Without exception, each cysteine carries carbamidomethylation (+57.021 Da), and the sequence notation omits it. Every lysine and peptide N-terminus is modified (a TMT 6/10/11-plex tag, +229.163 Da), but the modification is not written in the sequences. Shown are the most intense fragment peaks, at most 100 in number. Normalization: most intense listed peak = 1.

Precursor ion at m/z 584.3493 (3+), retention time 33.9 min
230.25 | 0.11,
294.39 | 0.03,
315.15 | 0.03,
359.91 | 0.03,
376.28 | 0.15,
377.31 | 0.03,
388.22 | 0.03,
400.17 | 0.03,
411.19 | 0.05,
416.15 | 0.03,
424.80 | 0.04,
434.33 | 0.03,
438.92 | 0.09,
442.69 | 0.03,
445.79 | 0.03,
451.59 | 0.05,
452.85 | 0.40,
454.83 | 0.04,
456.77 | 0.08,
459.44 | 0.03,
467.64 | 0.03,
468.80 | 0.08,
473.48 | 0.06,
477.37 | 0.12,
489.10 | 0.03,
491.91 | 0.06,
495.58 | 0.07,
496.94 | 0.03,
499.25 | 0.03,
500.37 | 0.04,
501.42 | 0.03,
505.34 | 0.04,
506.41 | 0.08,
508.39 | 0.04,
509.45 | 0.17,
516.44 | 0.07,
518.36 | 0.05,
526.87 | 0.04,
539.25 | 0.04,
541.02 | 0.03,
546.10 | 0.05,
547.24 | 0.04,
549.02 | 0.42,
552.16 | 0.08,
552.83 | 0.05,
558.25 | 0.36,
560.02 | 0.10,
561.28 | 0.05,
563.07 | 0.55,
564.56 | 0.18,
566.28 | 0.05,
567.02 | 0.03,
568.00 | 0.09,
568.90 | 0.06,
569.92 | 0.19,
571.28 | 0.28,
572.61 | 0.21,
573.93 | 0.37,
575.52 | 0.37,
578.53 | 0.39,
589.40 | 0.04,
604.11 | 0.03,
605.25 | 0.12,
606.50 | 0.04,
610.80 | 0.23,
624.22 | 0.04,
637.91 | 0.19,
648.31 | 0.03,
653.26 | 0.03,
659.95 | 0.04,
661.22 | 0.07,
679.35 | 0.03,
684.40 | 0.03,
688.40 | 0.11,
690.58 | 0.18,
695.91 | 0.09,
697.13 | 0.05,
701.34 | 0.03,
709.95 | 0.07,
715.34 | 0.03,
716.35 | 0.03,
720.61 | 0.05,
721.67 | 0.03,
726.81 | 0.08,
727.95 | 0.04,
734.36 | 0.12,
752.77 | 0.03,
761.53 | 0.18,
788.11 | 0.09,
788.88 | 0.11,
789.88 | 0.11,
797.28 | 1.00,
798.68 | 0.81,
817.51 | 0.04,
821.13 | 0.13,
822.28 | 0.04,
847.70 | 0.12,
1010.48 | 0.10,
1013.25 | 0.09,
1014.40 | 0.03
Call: MKGELEQTK
Confidence in the match: firm, 99%
Modifications: only the fixed ones
Elemental formula: C68[13C]12H138N15[15N]3O22S
Precursor error: -0.4 ppm
Explained intensity: 23%
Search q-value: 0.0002
Source protein: Pre-mRNA-splicing regulator WTAP (WTAP, Q15007)
Species: Homo sapiens
Measured neutral mass: 1750.026 Da
Residues the ladder does not order: K2-E4
Fragment assignments: 376.28 (y1+), 477.37 (y2+), 605.25 (y3+), 734.36 (y4+), 847.70 (y5+), 695.91 (y8++), 452.85 (b4++), 509.45 (b5++), 573.93 (b6++), 637.91 (b7++), 688.40 (b8++), 690.58 (a2+), 578.53 (p-H2O+++), 377.31 (y1+ 13C)

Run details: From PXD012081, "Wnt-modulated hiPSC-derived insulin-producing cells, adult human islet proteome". Material from Homo sapiens was analysed. Sample details: run type: fraction series; material: hiPSC-derived pancreatic endocrine cells and adult pancreatic islets (mixed in TMT pool); extract: basic pH reversed-phase peptide fraction. Proteolytic enzyme: trypsin. Spectra were acquired by CID fragmentation; the instrument was Orbitrap Fusion. Fragment masses are of low resolution, good to about 0.5 m/z.